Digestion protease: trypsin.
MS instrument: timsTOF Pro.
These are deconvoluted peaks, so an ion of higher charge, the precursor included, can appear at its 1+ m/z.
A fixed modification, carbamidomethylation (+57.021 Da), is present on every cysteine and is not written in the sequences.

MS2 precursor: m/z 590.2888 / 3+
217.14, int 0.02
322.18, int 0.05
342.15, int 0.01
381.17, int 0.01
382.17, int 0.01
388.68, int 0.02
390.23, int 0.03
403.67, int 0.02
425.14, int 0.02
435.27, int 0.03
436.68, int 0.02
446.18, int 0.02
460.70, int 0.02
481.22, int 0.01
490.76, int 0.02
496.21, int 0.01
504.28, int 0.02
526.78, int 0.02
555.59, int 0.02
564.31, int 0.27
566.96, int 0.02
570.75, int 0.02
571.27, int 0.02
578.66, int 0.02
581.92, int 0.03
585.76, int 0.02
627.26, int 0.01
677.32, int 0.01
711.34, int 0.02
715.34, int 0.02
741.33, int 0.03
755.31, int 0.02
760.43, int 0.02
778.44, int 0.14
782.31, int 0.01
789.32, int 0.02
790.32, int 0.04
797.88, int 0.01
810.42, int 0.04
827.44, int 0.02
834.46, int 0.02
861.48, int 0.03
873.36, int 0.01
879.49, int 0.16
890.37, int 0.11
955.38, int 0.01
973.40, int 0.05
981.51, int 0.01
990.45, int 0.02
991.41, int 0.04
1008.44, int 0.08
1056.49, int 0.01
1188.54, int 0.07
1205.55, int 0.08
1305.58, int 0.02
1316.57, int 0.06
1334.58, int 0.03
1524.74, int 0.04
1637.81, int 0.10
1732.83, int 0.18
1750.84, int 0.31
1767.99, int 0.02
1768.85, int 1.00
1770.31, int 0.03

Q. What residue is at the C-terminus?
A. Arginine, symbol R.

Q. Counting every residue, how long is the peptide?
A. Number of residues: 13.

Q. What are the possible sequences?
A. MLDHEYTTK[hydroxyisobutyryl]EIFR
Match probability: 90%

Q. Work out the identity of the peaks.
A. 217.14 (a2) | 322.18 (y2) | 342.15 (b3-H2O) | 435.27 (y3) | 436.68 (b7-H2O(2+)) | 496.21 (b8(2+)) | 564.31 (y4) | 715.34 (b11-H2O(2+)) | 760.43 (y5-H2O) | 778.44 (y5) | 789.32 (b6) | 797.88 (b12(2+)) | 861.48 (y6-H2O) | 879.49 (y6) | 890.37 (b7) | 973.40 (b8-H2O) | 991.41 (b8) | 1188.54 (b9-NH3) | 1205.55 (b9) | 1316.57 (b10-H2O) | 1334.58 (b10) | 1524.74 (y11) | 1637.81 (y12) | 1768.85 (precursor)

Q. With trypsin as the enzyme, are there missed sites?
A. None present.

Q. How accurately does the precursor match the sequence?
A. Error -3.2 ppm vs. calculated m/z 590.2907.

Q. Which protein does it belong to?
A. DNA topoisomerase 1 (Top1, Q04750), residues 265 to 277.